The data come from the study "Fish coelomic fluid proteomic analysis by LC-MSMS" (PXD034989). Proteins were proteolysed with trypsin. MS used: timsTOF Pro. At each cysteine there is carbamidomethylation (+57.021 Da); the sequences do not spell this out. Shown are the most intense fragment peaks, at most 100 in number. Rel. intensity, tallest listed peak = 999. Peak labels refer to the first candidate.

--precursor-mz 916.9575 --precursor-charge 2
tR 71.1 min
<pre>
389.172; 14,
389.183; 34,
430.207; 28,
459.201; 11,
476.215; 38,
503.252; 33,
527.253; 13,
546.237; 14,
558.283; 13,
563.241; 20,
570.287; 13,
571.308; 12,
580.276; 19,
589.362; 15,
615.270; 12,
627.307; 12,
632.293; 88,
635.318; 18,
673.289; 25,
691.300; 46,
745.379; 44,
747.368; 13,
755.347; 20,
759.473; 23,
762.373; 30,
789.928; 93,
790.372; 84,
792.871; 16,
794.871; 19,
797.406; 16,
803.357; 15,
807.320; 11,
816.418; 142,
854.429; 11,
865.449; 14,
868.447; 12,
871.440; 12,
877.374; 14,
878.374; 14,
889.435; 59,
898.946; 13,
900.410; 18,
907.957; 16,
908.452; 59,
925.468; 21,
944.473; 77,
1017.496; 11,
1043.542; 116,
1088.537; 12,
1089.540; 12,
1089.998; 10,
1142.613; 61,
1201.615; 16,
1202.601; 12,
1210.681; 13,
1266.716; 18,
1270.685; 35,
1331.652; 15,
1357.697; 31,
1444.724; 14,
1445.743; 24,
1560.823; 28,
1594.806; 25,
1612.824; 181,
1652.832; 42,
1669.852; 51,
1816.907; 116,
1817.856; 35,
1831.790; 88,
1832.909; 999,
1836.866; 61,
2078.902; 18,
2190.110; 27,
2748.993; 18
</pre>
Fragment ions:
1832.909 → prec
1612.824 → y15
816.418 → y7
1043.542 → y9
632.293 → y5
790.372 → b8
944.473 → y8
1142.613 → y10
889.435 → b9
908.452 → prec-NH3²⁺
1669.852 → y16
691.300 → b7
745.379 → y6
1652.832 → y16-NH3
476.215 → b5
1270.685 → y11
389.183 → b4
503.252 → y4
1357.697 → y12
762.373 → a8
1594.806 → y15-H2O
673.289 → b7-H2O
563.241 → b6
1201.615 → b12
907.957 → prec-H2O²⁺
1444.724 → b14
570.287 → internal-PASSQV
871.440 → b9-H2O
1089.540 → b11 13C
1088.537 → b11
615.270 → y5-NH3
1017.496 → b10
Matches:
1. YGPASSQVVQALENVDR: very strong, 99%
Monoisotopic mass: 1831.9064 Da
Error: -3.3 ppm
Share of listed intensity explained: 71%
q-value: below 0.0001
Neutral mass: 1831.900 Da